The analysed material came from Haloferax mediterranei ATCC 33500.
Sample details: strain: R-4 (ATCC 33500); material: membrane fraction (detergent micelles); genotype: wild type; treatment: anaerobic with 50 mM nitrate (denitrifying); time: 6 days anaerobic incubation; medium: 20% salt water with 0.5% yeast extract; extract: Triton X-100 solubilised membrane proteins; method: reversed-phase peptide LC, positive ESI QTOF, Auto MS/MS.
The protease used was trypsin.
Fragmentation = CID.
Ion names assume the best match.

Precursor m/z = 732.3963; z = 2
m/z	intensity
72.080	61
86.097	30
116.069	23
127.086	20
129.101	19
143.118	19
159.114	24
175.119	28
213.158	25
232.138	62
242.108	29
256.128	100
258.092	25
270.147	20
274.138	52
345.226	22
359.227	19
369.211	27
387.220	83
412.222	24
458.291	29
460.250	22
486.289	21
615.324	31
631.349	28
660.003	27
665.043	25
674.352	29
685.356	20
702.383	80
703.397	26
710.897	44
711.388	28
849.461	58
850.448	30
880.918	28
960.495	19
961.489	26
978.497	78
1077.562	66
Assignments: 72.080 [imm V]; 86.097 [imm L/I]; 159.114 [a2+]; 175.119 [y1+]; 213.158 [int. LV]; 232.138 [y2+]; 256.128 [b3-H2O+]; 274.138 [b3+]; 345.226 [y3+]; 359.227 [a4+]; 369.211 [b4-H2O+]; 387.220 [b4+]; 460.250 [y4+]; 486.289 [b5+]; 615.324 [b6+]; 631.349 [y5+]; 674.352 [y12-NH3++]; 685.356 [y6-NH3+]; 702.383 [y6+]; 849.461 [y7+]; 960.495 [y8-H2O+]; 978.497 [y8+]; 1077.562 [y9+]
Leading candidate: VSSLVEFAK[Carbamyl]DIGR
Confidence in the match: strong
Molecular formula: C64H106N18O21
Monoisotopic mass: 1462.7780 Da
Mass error: +0.0 ppm
Explained intensity: 69%
Cleavages seen: 10 of 12
Organism: Haloferax mediterranei